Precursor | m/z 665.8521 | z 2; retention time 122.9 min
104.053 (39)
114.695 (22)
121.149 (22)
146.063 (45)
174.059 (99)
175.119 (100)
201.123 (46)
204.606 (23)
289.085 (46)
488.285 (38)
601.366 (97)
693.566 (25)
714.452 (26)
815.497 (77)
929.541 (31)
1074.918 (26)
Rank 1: (ac)-MDLNTLIEALR
Confidence: 99%
Competing matches: none found
Modifications: acetylation on the N-terminus; Bond coverage: 8 of 10; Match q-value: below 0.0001; Protein match: Importin-7 (ipo7, Q6NYN3); Residues: 1-11; Taxon: Danio rerio; Measured neutral mass: 1329.690 Da; Order not shown by the fragments: E8-L10
Assignments: y1 175.119 | b1 174.059 | y5 601.366 | y7 815.497 | b2 289.085 | a1 146.063 | immonium M 104.053 | y4 488.285 | y8 929.541 | y6 714.452

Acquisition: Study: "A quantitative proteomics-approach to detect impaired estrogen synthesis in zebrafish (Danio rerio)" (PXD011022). The sample was sourced from Danio rerio. The sample: material: testis; time: 21 days exposure. The proteins were cleaved with trypsin. The mass spectrometer was Q Exactive.